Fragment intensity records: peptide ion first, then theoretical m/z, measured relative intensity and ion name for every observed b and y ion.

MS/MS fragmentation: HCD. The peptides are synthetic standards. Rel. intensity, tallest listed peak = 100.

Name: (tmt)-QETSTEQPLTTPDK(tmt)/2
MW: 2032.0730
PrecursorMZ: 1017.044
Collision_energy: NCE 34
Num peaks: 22
358.229 25 b1
376.276 100 y1
487.271 28 b2
491.303 3 y2
588.355 93 y3
675.351 12 b4
689.403 26 y4
776.399 10 b5
790.451 16 y5
903.535 3 y6
905.441 24 b6
1000.588 34 y7
1033.500 46 b7
1128.646 4 y8
1130.553 2 b8
1243.637 7 b9
1257.689 2 y9
1344.684 4 b10
1358.736 1 y10
1445.769 4 y11
1546.816 1 y12
1657.812 1 b13

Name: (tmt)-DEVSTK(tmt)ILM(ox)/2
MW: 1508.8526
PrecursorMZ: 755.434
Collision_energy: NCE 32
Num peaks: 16
166.053 3 y1
279.137 2 y2
345.197 24 b1
474.240 33 b2
559.827 57 b6²⁺
573.308 20 b3
616.369 93 b7²⁺
660.340 11 b4
672.911 100 b8²⁺
761.388 10 b5
850.527 3 y5
937.559 6 y6
1036.627 4 y7
1118.646 4 b6
1165.670 5 y8
1231.730 2 b7

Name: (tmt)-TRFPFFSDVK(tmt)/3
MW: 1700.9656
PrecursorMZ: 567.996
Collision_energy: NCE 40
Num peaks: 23
244.163 42 b2²⁺
317.697 8 b3²⁺
331.218 7 b1
366.224 8 b4²⁺
376.276 69 y1
439.758 11 b5²⁺
475.344 92 y2
487.319 11 b2
513.292 10 b6²⁺
556.808 6 b7²⁺
590.371 37 y3
614.322 100 b8²⁺
634.387 3 b3
663.856 4 b9²⁺
677.403 63 y4
824.472 38 y5
878.509 9 b5
971.540 10 y6
1025.577 4 b6
1068.593 13 y7
1215.661 3 y8
1227.636 35 b8
1326.704 2 b9

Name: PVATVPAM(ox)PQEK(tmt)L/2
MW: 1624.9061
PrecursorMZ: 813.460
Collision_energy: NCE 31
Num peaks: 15
197.128 30 b2
268.166 48 b3
369.213 58 b4
468.282 19 b5
489.360 14 y2
495.778 5 y6²⁺
579.823 41 y8²⁺
618.402 6 y3
629.357 7 y9²⁺
746.461 3 y4
843.514 87 y5
990.549 6 y6
1158.639 100 y8
1257.707 4 y9
1358.755 4 y10

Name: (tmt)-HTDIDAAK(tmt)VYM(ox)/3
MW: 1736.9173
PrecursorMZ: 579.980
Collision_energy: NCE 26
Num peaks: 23
166.053 22 y1
292.156 8 b3²⁺
329.117 34 y2
348.698 4 b4²⁺
367.229 1 b1
406.211 28 b5²⁺
428.185 8 y3
428.744 1 y5²⁺
441.730 18 b6²⁺
464.262 2 y6²⁺
477.248 5 b7²⁺
583.304 12 b3
655.877 77 b8²⁺
696.388 8 b4
705.411 100 b9²⁺
785.443 10 y4
786.943 27 b10²⁺
811.415 9 b5
856.480 7 y5
882.452 5 b6
927.517 4 y6
953.489 2 b7
1042.544 4 y7

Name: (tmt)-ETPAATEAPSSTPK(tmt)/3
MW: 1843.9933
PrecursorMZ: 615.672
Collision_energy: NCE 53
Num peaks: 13
237.168 7 y2²⁺
359.213 55 b1
376.276 40 y1
460.260 100 b2
473.328 94 y2
557.313 5 b3
574.376 4 y3
628.350 72 b4
661.408 5 y4
699.387 32 b5
748.440 4 y5
800.435 9 b6
929.478 4 b7

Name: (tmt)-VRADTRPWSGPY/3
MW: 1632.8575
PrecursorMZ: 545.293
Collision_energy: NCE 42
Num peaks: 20
182.081 6 y1
243.174 23 b2²⁺
278.692 5 b3²⁺
279.134 100 y2
329.239 16 b1
336.155 13 y3
336.206 87 b4²⁺
386.729 5 b5²⁺
464.780 14 b6²⁺
485.340 6 b2
556.377 3 b3
606.346 5 b8²⁺
649.862 20 b9²⁺
671.404 50 b4
678.373 28 b10²⁺
706.320 9 y6
772.451 9 b5
963.468 49 y8
1078.495 7 y9
1149.532 5 y10

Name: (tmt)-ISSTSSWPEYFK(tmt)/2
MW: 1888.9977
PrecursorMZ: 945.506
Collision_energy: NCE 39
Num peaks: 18
343.254 97 b1
376.276 94 y1
430.286 61 b2
517.318 47 b3
523.344 57 y2
618.366 52 b4
686.407 57 y3
705.398 70 b5
792.430 80 b6
815.450 12 y4
912.503 100 y5
978.509 18 b7
1098.582 11 y6
1185.614 3 y7
1204.605 8 b9
1272.646 4 y8
1373.694 2 y9
1547.758 2 y11